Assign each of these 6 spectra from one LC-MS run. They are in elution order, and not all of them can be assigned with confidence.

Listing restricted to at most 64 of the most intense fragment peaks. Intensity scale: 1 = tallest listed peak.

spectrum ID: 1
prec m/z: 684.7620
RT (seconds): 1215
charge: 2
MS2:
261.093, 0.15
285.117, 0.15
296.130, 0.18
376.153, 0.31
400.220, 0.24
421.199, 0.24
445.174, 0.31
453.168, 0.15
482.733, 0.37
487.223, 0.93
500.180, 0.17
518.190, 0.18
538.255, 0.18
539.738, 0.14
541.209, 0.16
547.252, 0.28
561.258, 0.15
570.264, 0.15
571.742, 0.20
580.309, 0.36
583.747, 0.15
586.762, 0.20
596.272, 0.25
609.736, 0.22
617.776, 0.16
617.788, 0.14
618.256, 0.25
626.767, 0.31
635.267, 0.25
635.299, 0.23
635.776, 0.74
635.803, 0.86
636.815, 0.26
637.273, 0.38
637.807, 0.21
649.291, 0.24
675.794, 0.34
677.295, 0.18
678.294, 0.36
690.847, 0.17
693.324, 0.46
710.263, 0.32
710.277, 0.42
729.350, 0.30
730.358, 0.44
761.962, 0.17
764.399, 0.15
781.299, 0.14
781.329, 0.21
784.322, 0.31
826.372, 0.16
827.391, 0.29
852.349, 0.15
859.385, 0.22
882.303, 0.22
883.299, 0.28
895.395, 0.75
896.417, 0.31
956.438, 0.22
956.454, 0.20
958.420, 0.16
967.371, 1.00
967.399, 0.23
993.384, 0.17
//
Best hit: DNTRPGANS(+79.97)PEM, probability 0.60
Fragment ions: 261.09 is y2-H2O; 376.15 is y3; 445.17 is y4-H3PO4; 487.22 is b4; 561.26 is b11-H3PO4 2+; 618.26 is y11-H2O 2+; 635.78 is p-H3PO4 2+; 784.32 is y8-H3PO4; 826.37 is b8; 882.30 is y8; 895.40 is b9-H3PO4; 993.38 is b9

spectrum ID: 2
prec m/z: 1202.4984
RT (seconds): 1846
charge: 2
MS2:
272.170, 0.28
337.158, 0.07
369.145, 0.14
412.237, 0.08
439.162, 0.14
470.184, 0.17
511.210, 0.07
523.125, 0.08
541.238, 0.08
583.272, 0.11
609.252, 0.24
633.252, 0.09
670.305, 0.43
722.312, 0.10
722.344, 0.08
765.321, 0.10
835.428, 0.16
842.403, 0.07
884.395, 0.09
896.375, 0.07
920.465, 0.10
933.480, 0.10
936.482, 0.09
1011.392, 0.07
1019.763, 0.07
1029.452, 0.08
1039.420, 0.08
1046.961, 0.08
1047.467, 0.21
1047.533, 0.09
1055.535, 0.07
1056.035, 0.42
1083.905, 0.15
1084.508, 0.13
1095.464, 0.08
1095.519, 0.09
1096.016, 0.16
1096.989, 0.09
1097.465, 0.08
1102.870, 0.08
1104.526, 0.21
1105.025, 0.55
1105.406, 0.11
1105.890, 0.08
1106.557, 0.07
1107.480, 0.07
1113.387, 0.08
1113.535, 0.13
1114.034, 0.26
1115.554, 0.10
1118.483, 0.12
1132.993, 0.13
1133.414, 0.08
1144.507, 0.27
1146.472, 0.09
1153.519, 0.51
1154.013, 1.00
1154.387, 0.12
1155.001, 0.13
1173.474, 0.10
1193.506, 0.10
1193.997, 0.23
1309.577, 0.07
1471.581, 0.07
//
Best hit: VDHGAEIITQS(+79.97)PGRS(+79.97)SVAS(+79.97)PR, probability 0.50; VDHGAEIITQS(+79.97)PGRSS(+79.97)VAS(+79.97)PR, probability 0.40
Fragment ions, taking the likeliest candidate: 272.17 is y2; 412.24 is y4-H3PO4; 439.16 is y3; 609.25 is b6; 722.34 is b7; 765.32 is y7-H3PO4; 835.43 is b8; 936.48 is b9; 1095.46 is y19 2+; 1153.52 is p-H3PO4 2+; 1154.01 is p-H3PO4 2+ M+1; 1173.47 is y10; 1193.51 is p-H2O 2+; 1194.00 is p-NH3 2+; 1471.58 is y13-H3PO4

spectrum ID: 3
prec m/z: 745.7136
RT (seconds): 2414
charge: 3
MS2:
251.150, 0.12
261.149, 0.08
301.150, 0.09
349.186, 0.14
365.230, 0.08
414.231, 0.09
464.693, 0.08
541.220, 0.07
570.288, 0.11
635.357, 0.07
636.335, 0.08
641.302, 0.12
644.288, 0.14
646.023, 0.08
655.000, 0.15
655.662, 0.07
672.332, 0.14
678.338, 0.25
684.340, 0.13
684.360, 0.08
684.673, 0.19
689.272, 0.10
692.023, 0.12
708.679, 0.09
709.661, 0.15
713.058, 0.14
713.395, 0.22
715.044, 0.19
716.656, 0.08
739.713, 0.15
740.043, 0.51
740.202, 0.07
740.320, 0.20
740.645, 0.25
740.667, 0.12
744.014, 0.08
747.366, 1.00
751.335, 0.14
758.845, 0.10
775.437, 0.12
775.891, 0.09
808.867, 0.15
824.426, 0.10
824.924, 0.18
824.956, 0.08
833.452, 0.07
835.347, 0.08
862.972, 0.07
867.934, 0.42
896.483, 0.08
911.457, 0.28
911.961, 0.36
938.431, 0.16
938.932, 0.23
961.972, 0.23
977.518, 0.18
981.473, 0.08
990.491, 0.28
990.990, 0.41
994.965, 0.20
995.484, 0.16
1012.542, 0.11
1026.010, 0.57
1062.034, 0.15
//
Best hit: LAAGTSSPIRPVSS(+79.97)PVLSSSNK, probability 0.60; LAAGTSSPIRPVS(+79.97)SPVLSSSNK, probability 0.15; LAAGTSSPIRPVSSPVLS(+79.97)SSNK, probability 0.10; LAAGTSSPIRPVSSPVLSS(+79.97)SNK, probability 0.05
Fragment ions, taking the likeliest candidate: 261.15 is y2; 301.15 is int AAGT; 414.23 is b5; 570.29 is b7-H2O; 641.30 is y12 2+; 684.34 is y20 3+; 684.67 is y20 3+ M+1; 713.06 is p-H3PO4 3+; 713.40 is p-H3PO4 3+ M+1; 739.71 is p-H2O 3+; 740.04 is p-NH3 3+; 775.44 is y15-H3PO4 2+; 775.89 is y14 2+; 824.43 is y15 2+; 824.92 is y15 2+ M+1; 867.93 is y16 2+; 911.46 is y17 2+; 911.96 is y17 2+ M+1; 961.97 is y18 2+; 981.47 is y19-H2O 2+; 990.49 is y19 2+; 990.99 is y19 2+ M+1; 1012.54 is y21-H3PO4 2+; 1026.01 is y20 2+

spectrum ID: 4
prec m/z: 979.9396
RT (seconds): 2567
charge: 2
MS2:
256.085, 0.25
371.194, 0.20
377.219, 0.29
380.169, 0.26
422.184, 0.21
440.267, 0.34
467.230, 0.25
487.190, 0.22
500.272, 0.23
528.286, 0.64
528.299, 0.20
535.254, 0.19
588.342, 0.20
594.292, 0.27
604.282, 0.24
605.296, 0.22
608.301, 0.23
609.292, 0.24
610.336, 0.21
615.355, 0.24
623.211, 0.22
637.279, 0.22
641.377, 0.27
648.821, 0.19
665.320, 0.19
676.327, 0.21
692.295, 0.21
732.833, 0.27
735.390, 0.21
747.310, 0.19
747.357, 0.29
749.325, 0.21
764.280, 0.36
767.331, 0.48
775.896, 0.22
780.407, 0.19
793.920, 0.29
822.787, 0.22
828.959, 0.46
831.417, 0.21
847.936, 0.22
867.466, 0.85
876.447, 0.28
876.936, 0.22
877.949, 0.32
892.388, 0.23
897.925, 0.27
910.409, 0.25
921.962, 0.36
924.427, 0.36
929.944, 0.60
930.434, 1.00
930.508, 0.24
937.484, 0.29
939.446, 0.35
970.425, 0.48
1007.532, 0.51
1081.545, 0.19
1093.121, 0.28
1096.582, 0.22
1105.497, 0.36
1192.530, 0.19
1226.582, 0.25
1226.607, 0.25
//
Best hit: YAGSSGLMSAS(+79.97)PELGPAQR, probability 0.65
Fragment ions: 528.29 is y5; 641.38 is y6; 749.33 is b8-H2O; 767.33 is b8; 867.47 is y8; 1007.53 is y10-H3PO4; 1105.50 is y10; 1192.53 is y11

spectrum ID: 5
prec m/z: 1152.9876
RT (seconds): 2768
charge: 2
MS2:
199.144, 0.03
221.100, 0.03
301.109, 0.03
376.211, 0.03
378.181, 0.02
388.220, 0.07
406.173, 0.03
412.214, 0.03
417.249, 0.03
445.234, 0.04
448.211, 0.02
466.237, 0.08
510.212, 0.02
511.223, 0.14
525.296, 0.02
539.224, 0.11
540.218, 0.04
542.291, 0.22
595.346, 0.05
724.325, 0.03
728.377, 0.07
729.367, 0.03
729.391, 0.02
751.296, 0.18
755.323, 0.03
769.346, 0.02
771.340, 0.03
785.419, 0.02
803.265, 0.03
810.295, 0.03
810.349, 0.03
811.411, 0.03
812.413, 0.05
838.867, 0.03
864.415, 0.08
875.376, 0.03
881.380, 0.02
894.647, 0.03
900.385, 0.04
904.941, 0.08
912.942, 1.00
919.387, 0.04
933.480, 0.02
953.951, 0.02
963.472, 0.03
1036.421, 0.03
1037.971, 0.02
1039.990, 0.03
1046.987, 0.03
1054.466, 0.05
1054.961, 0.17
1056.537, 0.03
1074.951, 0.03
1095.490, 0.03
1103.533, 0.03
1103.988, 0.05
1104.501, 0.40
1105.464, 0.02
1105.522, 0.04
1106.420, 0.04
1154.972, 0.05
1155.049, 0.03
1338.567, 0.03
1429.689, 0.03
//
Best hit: DASQHPDPAWYQT(+79.97)WPGPGSK, probability 0.95
Fragment ions: 388.22 is y4; 445.23 is y5; 511.22 is a5; 539.22 is b5; 542.29 is y6; 728.38 is y7; 751.30 is b7; 811.41 is y8-H3PO4; 875.38 is y15-NH3 2+; 919.39 is b9; 1036.42 is b18 2+; 1095.49 is y19 2+; 1103.99 is p-H3PO4 2+; 1105.46 is b10

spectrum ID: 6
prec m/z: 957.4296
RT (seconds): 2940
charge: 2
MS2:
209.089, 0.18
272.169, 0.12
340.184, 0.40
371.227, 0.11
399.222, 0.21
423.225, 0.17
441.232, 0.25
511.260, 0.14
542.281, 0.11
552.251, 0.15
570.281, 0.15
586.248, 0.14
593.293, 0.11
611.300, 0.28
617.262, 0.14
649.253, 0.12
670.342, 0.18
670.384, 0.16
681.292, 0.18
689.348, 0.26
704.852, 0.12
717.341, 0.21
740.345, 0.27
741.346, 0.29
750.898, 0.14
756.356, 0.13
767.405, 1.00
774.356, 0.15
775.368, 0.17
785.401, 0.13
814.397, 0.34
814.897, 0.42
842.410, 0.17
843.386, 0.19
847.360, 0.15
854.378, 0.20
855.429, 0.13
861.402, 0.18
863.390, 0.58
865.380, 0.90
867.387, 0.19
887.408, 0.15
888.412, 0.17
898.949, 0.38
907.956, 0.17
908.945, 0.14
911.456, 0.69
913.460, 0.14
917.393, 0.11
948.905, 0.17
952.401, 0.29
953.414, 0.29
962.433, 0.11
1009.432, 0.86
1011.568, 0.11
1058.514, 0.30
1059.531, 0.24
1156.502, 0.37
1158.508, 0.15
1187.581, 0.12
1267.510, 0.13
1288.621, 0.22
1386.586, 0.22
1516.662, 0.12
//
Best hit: STPLETEFGSPSELS(+79.97)PR, probability 0.99
Fragment ions: 272.17 is y2; 340.18 is int PLE; 371.23 is a4; 399.22 is b4; 441.23 is int TPLE; 552.25 is y4; 611.30 is b6-H2O; 670.34 is y6-H3PO4; 681.29 is y5; 717.34 is int PLETEF; 740.35 is b7-H2O; 767.41 is y7-H3PO4; 814.40 is y15-H3PO4 2+; 814.90 is y15-H3PO4 2+ M+1; 847.36 is y7-H2O; 854.38 is y15-H2O 2+; 863.39 is y15 2+; 865.38 is y7; 887.41 is b8-H2O; 888.41 is b8-H2O M+1; 911.46 is y9-H3PO4; 948.91 is p-NH3 2+; 952.40 is y8; 962.43 is b9; 1009.43 is y9; 1058.51 is y10-H3PO4; 1156.50 is y10; 1187.58 is y11-H3PO4; 1267.51 is y11-H2O; 1288.62 is y12-H3PO4; 1386.59 is y12

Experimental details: Sampled organism(s): Homo sapiens. Proteolysis was carried out with trypsin. Instrument of acquisition: autoflex.